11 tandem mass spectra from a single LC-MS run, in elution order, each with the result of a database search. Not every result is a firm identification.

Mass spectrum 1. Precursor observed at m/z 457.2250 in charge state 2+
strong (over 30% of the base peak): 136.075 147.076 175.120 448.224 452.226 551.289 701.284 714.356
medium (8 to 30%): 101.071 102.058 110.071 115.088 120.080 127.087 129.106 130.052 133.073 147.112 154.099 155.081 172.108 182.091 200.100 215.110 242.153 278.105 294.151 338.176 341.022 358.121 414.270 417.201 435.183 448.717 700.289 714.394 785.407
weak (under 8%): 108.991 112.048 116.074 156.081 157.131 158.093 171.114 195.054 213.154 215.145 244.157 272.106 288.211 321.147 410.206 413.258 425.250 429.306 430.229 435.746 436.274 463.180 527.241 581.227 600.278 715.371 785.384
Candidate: QAYVNYR, highly likely, 85%
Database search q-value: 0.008
Annotation: 175.120 is y1 | 338.176 is y2 | 452.226 is y3 | 551.289 is y4 | 714.356 is y5 | 785.384 is y6 | 200.100 is b2 | 158.093 is y1-NH3 | 321.147 is y2-NH3 | 182.091 is b2-H2O | 101.071 is a1 | 172.108 is a2 | 448.224 is p-H2O 2+ | 448.717 is p-NH3 2+ | 136.075 is imm Y

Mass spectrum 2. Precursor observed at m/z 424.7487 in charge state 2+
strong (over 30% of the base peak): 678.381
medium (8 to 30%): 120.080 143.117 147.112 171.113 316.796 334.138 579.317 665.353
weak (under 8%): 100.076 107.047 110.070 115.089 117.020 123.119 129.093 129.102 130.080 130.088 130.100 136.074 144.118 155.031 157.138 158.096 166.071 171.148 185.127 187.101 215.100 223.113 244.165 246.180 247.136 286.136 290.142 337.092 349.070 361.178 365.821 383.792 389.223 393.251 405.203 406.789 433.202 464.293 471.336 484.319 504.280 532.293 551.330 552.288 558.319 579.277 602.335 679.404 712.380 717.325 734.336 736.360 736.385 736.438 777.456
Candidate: AVVDAFVK, almost certain, 98%
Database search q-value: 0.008
Annotation: 147.112 is y1 | 246.180 is y2 | 393.251 is y3 | 464.293 is y4 | 579.317 is y5 | 678.381 is y6 | 777.456 is y7 | 389.223 is y7 2+ | 171.113 is b2 | 129.102 is y1-H2O | 130.088 is y1-NH3 | 143.117 is a2 | 215.100 is VD internal | 334.138 is DAF internal | 120.080 is imm F

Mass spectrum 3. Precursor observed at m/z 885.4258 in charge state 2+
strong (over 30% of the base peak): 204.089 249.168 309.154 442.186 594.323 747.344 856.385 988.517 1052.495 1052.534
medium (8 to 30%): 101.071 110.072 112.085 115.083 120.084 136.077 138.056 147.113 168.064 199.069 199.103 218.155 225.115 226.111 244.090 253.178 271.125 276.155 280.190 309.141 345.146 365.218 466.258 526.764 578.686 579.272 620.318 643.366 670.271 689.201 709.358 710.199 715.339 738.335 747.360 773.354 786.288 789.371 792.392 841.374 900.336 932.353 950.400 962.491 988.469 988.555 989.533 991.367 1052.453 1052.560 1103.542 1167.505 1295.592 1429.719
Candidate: LYPTQDPVM[+15.9949]DQTFAK, almost certain, 99%
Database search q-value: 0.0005
Annotation: 147.113 is y1 | 365.218 is y3 | 466.258 is y4 | 594.323 is y5 | 709.358 is y6 | 856.385 is y7 | 1052.495 is y9 | 526.764 is y9 2+ | 1295.592 is y11 | 747.344 is y13 2+ | 792.392 is y7-CH4SO | 1103.542 is y10-CH4SO | 738.335 is y13-H2O 2+ | 101.071 is imm Q | 120.084 is imm F | 136.077 is imm Y

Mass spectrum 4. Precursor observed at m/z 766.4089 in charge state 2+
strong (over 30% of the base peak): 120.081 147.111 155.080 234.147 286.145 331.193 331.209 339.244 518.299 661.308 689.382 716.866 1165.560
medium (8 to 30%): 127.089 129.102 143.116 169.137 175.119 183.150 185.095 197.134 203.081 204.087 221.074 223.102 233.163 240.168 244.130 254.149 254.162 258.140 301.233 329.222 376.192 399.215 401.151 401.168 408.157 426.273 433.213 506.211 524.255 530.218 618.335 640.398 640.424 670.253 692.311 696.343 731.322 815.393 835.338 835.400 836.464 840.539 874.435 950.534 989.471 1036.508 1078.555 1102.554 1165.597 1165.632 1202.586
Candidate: VPGISQNFASSLPSK, highly likely, 90%
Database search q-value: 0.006
Annotation: 147.111 is y1 | 234.147 is y2 | 331.193 is y3 | 618.335 is y6 | 689.382 is y7 | 836.464 is y8 | 1078.555 is y10 | 1165.597 is y11 | 716.866 is y14 2+ | 254.149 is b3 | 129.102 is y1-H2O | 426.273 is y4-H2O | 120.081 is imm F

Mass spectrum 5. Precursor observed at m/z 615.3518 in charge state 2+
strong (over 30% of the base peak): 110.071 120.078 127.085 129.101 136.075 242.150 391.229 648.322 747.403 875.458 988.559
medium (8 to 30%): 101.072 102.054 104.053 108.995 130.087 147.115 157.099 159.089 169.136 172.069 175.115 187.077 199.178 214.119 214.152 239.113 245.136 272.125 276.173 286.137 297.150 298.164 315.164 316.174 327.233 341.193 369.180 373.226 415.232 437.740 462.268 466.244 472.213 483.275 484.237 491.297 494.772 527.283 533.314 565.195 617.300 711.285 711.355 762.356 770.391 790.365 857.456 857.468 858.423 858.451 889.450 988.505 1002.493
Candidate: GAIIQVDAAPFK, highly likely, 95%
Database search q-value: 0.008
Annotation: 147.115 is y1 | 391.229 is y3 | 462.268 is y4 | 533.314 is y5 | 747.403 is y7 | 875.458 is y8 | 988.559 is y9 | 494.772 is y9 2+ | 242.150 is b3 | 129.101 is y1-H2O | 130.087 is y1-NH3 | 857.456 is y8-H2O | 858.423 is y8-NH3 | 101.072 is a2 | 214.152 is a3 | 120.078 is imm F

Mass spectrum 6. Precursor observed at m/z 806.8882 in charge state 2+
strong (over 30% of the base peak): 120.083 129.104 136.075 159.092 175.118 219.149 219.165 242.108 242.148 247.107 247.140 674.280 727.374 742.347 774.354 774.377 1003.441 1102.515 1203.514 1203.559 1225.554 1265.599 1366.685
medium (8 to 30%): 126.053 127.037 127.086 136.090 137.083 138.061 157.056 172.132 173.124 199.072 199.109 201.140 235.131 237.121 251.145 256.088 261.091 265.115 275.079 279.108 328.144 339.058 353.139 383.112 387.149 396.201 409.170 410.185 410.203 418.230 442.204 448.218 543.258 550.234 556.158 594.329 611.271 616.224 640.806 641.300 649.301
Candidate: VFYTVDNPTENWK, highly likely, 85%
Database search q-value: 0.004
Annotation: 774.377 is y6 | 1003.441 is y8 | 1102.515 is y9 | 1203.559 is y10 | 247.140 is b2 | 410.203 is b3 | 543.258 is y9-NH3 2+ | 219.149 is a2 | 120.083 is imm F | 136.075 is imm Y | 159.092 is imm W

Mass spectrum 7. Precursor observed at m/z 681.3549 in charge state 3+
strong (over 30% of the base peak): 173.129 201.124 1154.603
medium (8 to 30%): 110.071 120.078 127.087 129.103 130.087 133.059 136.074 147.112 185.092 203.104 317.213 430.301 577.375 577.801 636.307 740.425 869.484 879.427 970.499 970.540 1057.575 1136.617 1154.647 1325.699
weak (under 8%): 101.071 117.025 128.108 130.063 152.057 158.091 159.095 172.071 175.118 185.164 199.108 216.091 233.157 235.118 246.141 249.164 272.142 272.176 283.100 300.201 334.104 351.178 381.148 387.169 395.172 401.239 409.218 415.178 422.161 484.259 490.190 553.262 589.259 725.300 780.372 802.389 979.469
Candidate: SLVTTSQGNPSTEYFIGLK, almost certain, 99%
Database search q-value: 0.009
Annotation: 147.112 is y1 | 317.213 is y3 | 430.301 is y4 | 577.375 is y5 | 740.425 is y6 | 869.484 is y7 | 970.540 is y8 | 1057.575 is y9 | 1154.603 is y10 | 577.801 is y10 2+ | 1325.699 is y12 | 201.124 is b2 | 401.239 is b4 | 129.103 is y1-H2O | 130.087 is y1-NH3 | 1136.617 is y10-H2O | 173.129 is a2 | 172.071 is GN internal | 185.092 is PS internal | 203.104 is TT internal | 415.178 is PSTE internal | 553.262 is EYFI internal | 101.071 is imm Q | 120.078 is imm F | 136.074 is imm Y

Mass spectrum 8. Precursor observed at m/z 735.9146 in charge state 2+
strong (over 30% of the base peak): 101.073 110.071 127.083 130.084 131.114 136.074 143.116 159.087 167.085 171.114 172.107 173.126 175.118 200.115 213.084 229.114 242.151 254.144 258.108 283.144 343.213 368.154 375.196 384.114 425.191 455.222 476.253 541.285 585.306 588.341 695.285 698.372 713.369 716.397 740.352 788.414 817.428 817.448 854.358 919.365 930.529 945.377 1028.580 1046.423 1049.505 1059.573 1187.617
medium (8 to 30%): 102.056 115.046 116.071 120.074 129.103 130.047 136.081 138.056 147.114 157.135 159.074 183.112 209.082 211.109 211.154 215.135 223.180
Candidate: AVLQEITQIAEQK, almost certain, 98%
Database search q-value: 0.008
Annotation: 147.114 is y1 | 588.341 is y5 | 716.397 is y6 | 817.448 is y7 | 930.529 is y8 | 1059.573 is y9 | 171.114 is b2 | 129.103 is y1-H2O | 130.084 is y1-NH3 | 143.116 is a2 | 101.073 is imm Q | 102.056 is imm E

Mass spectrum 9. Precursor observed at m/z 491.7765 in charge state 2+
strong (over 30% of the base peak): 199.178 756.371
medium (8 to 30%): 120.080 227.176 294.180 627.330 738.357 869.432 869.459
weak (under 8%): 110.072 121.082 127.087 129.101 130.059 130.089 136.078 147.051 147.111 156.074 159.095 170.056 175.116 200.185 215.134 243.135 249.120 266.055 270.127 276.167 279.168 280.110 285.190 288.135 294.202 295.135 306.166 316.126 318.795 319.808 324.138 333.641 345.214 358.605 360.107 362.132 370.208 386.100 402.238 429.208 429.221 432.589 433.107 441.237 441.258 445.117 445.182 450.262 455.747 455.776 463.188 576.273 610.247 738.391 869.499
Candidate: LLEWFFK, highly likely, 95%
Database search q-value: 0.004
Annotation: 147.111 is y1 | 294.180 is y2 | 441.258 is y3 | 627.330 is y4 | 756.371 is y5 | 869.459 is y6 | 227.176 is b2 | 129.101 is y1-H2O | 738.357 is y5-H2O | 199.178 is a2 | 243.135 is LE internal | 120.080 is imm F | 121.082 is imm F M+1

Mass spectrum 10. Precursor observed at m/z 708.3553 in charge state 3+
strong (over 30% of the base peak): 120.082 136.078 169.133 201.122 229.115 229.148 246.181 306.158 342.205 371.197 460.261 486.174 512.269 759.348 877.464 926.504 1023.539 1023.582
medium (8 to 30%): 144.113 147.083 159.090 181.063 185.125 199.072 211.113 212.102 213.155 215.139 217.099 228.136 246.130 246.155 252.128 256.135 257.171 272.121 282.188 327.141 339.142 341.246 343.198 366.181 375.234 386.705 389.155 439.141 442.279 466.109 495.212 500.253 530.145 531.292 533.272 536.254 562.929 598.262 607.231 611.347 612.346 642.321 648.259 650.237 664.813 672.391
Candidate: DLLAASWDDLPDSLVHEVK, less likely, 30%
Annotation: 246.181 is y2 | 611.347 is y5 | 926.504 is y8 | 1023.539 is y9 | 512.269 is y9 2+ | 229.115 is b2 | 342.205 is b3 | 201.122 is a2 | 159.090 is imm W

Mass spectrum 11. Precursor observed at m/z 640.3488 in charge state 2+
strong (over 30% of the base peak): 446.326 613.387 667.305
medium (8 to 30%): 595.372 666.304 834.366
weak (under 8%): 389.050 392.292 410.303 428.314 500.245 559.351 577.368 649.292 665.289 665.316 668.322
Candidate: unidentified

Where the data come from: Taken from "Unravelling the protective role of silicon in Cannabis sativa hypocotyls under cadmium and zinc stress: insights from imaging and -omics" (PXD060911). Sample species: Cannabis sativa. The study asks how cadmium and zinc stress affect bast fibre formation in young hemp hypocotyls, and whether silicon protects against them. Plants were grown as control, silicon alone, cadmium, cadmium plus silicon, zinc, and zinc plus silicon, with 4 biological replicates each. Hypocotyl cell wall proteins were extracted in fractions and analysed by proteomics alongside microscopy. Sample conditions: material: hypocotyl; treatment: cadmium + silicon. Protein digestion was performed with trypsin. MS2 spectra: CID, acquired on TripleTOF 6600.